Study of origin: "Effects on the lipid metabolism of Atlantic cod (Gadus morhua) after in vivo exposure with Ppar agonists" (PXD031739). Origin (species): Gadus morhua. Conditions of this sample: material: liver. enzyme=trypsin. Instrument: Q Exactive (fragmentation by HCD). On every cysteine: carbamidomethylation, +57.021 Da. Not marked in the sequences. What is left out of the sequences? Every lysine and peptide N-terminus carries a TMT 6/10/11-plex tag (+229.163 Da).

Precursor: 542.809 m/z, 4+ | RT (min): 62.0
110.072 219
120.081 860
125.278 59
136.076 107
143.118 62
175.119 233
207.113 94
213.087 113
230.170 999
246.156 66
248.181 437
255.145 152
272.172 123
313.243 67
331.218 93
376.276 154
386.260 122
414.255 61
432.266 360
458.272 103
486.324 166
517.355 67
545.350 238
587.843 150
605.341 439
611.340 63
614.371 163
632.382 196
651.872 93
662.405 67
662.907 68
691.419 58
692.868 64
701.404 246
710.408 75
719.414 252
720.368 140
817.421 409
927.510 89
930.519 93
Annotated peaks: 175.119 [y(1)], 272.172 [y(2)], 458.272 [y(4)], 605.341 [y(5)], 720.368 [y(6)], 817.421 [y(7)], 587.843 [y(8)(2+)], 651.872 [y(9)(2+)], 331.218 [b(1)], 432.266 [b(2)], 545.350 [b(3)], 632.382 [b(4)], 719.414 [b(5)], 255.145 [y(2)-17], 414.255 [b(2)-18], 614.371 [b(4)-18], 701.404 [b(5)-18], 517.355 [a(3)], 691.419 [a(5)], 213.087 [int. PD], 486.324 [int. QK], 120.081 [immonium F], 230.170 [cleaved tag]
Best candidate: TTLSSFQKPDFSVPR
Match probability: 0.99
Modified residues: only the fixed ones
Theoretical neutral mass: 2167.2043 Da
Share of listed intensity explained: 75%
Bonds covered: 13 of 14
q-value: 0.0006
Protein match: Sorting nexin (snx5, A0A8C5BLF1)
Residues: 47-61
Protein's organism: Gadus morhua
Precursor neutral mass: 2167.207 Da